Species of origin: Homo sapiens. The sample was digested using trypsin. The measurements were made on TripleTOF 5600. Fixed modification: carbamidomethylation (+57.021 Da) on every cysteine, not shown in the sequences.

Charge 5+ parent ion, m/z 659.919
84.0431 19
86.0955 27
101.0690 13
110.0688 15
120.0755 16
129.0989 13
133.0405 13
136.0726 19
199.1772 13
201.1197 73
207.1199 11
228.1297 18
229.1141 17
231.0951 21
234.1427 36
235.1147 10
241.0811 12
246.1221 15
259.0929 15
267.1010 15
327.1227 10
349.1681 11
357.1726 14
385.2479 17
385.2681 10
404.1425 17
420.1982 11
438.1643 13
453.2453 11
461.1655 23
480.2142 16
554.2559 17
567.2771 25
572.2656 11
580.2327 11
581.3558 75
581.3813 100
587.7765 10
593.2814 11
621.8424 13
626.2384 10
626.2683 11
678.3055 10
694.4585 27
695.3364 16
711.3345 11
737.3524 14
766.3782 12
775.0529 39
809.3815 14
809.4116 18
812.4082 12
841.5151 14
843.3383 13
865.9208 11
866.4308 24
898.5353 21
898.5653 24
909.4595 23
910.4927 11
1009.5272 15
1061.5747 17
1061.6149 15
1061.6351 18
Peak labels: 84.04 -> immonium E-H2O, 86.10 -> immonium L/I, 101.07 -> immonium Q, 110.07 -> immonium H, 133.04 -> immonium C(cam), 201.12 -> a2+, 229.11 -> b2+, 234.14 -> y2+, 349.17 -> y3+, 357.17 -> b3+, 420.20 -> y4+, 480.21 -> internal NVEH, 554.26 -> b5-H2O+, 567.28 -> y5+, 572.27 -> b5+, 678.31 -> y6-NH3+, 695.34 -> y6+, 737.35 -> y20+++, 775.05 -> y21+++, 809.38 -> y15++, 865.92 -> y16++, 909.46 -> y8+
Best hit: DIQNTQCLLNVEHLSAGCPHVTLQFADSK (90%)
PTMs: only the fixed ones; Calculated monoisotopic mass: 3294.5761 Da; Matched intensity: 37%; Bonds covered: 13 of 28; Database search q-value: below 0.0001; Protein match: Staphylococcal nuclease domain-containing protein 1 (SND1, Q7KZF4); Protein positions: 820-848; Species: Homo sapiens; Residues whose order the peaks leave open: D1-I2, N4-T5, Q6-L8, N10-H13, S15-V21, T22-L23, S28-K29